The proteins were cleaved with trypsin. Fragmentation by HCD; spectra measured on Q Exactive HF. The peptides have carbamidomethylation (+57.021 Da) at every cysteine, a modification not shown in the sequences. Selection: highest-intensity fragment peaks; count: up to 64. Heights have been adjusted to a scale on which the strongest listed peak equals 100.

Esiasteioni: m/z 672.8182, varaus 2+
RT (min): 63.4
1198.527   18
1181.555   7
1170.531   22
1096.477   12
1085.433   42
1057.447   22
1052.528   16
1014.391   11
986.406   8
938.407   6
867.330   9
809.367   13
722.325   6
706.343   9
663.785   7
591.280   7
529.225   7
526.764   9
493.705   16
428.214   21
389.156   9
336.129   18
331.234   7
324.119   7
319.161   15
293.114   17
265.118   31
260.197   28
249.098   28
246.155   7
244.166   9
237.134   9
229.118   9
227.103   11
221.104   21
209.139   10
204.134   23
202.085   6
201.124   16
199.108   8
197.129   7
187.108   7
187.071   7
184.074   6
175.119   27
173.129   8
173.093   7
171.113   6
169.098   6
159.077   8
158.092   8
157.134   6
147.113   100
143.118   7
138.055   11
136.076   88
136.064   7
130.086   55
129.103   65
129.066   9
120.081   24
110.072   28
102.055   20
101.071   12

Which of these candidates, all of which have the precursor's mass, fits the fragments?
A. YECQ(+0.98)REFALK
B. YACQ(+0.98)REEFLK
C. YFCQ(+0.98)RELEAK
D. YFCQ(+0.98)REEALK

Answer: A

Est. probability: 98%
Assigned peaks: 102.055 is imm(E), 120.081 is imm(F), 129.103 is y1-H2O, 130.086 is y1-NH3, 136.076 is imm(Y), 147.113 is y1, 260.197 is y2, 265.118 is a2, 293.114 is b2, 331.234 is y3, 526.764 is y8^2+, 591.280 is y9^2+, 867.330 is b6, 986.406 is a7, 1014.391 is b7, 1052.528 is y8, 1057.447 is a8, 1085.433 is b8, 1170.531 is a9, 1181.555 is y9, 1198.527 is b9